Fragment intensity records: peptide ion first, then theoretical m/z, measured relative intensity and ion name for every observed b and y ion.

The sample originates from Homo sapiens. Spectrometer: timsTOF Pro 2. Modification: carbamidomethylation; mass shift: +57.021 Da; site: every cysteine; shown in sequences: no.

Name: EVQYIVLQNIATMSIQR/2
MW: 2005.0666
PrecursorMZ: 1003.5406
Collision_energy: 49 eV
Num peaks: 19
303.178 33 y(2)
357.177 40 b(3)
416.262 30 y(3)
503.294 78 y(4)
520.240 81 b(4)
633.324 45 b(5)
634.334 26 y(5)
732.393 90 b(6)
735.382 47 y(6)
806.419 100 y(7)
845.477 12 b(7)
919.503 42 y(8)
973.535 30 b(8)
1033.546 61 y(9)
1087.578 35 b(9)
1161.604 38 y(10)
1200.662 24 b(10)
1274.688 30 y(11)
1373.757 39 y(12)

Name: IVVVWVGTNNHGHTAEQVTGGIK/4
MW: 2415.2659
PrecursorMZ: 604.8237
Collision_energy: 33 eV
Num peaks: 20
312.228 82 b(3)
317.218 42 y(3)
374.240 33 y(4)
416.232 50 y(8)^2+
475.287 35 y(5)
570.804 42 y(11)^2+
574.356 30 y(6)
667.844 95 y(13)^2+
702.414 24 y(7)
781.887 52 y(15)^2+
831.457 52 y(8)
832.411 40 y(16)^2+
860.922 46 y(17)^2+
902.494 22 y(9)
910.456 100 y(18)^2+
1003.496 46 y(19)^2+
1003.542 27 y(10)
1053.030 29 y(20)^2+
1140.601 24 y(11)
1197.622 20 y(12)

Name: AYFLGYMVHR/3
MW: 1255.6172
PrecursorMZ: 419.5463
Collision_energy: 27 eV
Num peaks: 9
156.593 6 y(2)^2+
312.178 40 y(2)
411.246 9 y(3)
438.231 68 y(7)^2+
542.287 61 y(4)
552.282 13 b(5)
705.350 41 y(5)
762.372 100 y(6)
875.456 44 y(7)

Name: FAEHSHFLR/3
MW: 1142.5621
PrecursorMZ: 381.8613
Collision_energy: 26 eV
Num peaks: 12
288.203 24 y(2)
330.185 20 y(5)^2+
355.156 27 b(6)^2+
398.714 23 y(6)^2+
435.271 27 y(3)
463.236 25 y(7)^2+
498.754 29 y(8)^2+
572.246 8 b(5)
572.330 100 y(4)
659.362 90 y(5)
796.421 30 y(6)
925.464 13 y(7)

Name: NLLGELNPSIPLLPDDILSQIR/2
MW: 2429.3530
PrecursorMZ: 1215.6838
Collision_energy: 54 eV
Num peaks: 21
228.134 35 b(2)
341.218 29 b(3)
398.240 32 b(4)
416.262 17 y(3)
527.282 19 b(5)
616.378 22 y(5)
640.366 28 b(6)
729.462 13 y(6)
754.409 100 b(7)
844.489 17 y(7)
851.462 22 b(8)
938.494 15 b(9)
959.516 8 y(8)
1051.578 12 b(10)
1056.568 20 y(9)
1148.631 21 b(11)
1261.715 18 b(12)
1374.799 20 b(13)
1379.789 3 y(12)
1492.873 13 y(13)
1676.958 9 y(15)

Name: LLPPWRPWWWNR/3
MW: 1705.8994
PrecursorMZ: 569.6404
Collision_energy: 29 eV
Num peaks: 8
550.780 14 y(7)^2+
643.820 22 y(8)^2+
661.320 9 y(4)
692.346 80 y(9)^2+
740.873 100 y(10)^2+
797.415 2 y(11)^2+
847.400 18 y(5)
944.453 14 y(6)

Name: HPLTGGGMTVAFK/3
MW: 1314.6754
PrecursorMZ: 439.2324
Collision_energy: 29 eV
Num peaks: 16
235.119 26 b(2)
294.181 68 y(2)
348.203 9 b(3)
365.218 88 y(3)
464.287 36 y(4)
506.272 31 b(5)
563.294 29 b(6)
565.334 100 y(5)
585.292 60 b(12)^2+
620.315 34 b(7)
696.375 33 y(6)
751.356 24 b(8)
753.396 30 y(7)
810.418 28 y(8)
852.403 33 b(9)
867.439 18 y(9)

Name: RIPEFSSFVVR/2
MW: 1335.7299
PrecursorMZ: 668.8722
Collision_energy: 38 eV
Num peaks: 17
270.192 79 b(2)
274.187 95 y(2)
373.256 31 y(3)
496.288 59 b(4)
520.324 69 y(4)
607.356 49 y(5)
643.356 30 b(5)
694.388 83 y(6)
730.388 63 b(6)
817.420 100 b(7)
841.457 62 y(7)
964.489 40 b(8)
970.499 57 y(8)
1063.557 67 b(9)
1067.552 45 y(9)
1162.625 37 b(10)
1180.636 37 y(10)

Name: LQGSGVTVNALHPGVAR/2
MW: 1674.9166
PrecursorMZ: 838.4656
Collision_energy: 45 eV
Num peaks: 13
345.224 94 y(3)
499.299 8 y(5)
542.293 66 b(6)
636.358 100 y(6)
742.409 42 b(8)
749.442 72 y(7)
927.489 27 b(10)
934.522 28 y(9)
1033.590 33 y(10)
1134.638 21 y(11)
1177.632 52 b(12)
1233.706 79 y(12)
1434.781 9 y(15)

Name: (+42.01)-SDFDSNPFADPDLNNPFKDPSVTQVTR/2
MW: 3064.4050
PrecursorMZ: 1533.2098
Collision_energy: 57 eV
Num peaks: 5
375.235 100 y(3)
604.341 79 y(5)
805.300 10 b(7)
887.495 97 y(8)
1138.432 73 b(10)